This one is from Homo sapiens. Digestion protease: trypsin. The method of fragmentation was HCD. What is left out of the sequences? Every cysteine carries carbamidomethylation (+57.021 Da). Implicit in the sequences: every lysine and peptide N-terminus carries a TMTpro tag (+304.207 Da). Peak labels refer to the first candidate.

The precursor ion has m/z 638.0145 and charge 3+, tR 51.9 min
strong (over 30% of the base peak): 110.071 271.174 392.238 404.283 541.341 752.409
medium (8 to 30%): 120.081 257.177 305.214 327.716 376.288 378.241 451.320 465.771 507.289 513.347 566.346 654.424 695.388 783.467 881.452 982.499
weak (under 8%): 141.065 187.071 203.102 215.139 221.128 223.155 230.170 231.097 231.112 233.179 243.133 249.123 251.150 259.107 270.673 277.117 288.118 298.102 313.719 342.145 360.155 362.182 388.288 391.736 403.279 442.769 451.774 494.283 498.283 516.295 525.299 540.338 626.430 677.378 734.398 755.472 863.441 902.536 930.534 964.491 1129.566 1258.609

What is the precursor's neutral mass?
M = (m/z − 1.00728) × 3 = 1911.022 Da.

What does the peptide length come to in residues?
11 residues.

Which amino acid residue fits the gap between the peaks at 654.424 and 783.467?
With a residue mass of 129.043, glutamate (E) matches the gap of 129.043.

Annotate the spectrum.
541.341	b2
271.174	b2^2
392.238	b4^2
404.283	b1
752.409	y4
110.071	imm. H
451.320	y1
566.346	y2
327.716	b3^2
783.467	b4
507.289	b6-H2O^2
881.452	y5
654.424	b3
120.081	imm. F
465.771	b5^2
513.347	a2
982.499	y6
305.214	intact tag
695.388	y3
376.288	a1
863.441	y5-H2O
249.123	internal-FT
243.133	internal-IE
231.112	internal-FT-H2O
1129.566	y7
626.430	a3
203.102	internal-TE-CO
231.097	internal-TE
221.128	internal-FT-CO
251.150	internal-HI
930.534	b5
259.107	internal-EF-H2O
187.071	internal-EG
223.155	internal-HI-CO
516.295	b6^2
734.398	y4-H2O
1258.609	y8
755.472	a4
288.118	internal-TEG
677.378	y3-H2O
215.139	internal-IE-CO
902.536	a5
277.117	internal-EF
964.491	y6-H2O

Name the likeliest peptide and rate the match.
VHIEFTEGEDK (confidence 99%)

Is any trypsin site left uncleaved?
No.

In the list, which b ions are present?
b1, b2, b3, b4, b5 and b6.

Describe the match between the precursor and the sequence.
Theoretical m/z = 638.0151, thus error = -0.9 ppm.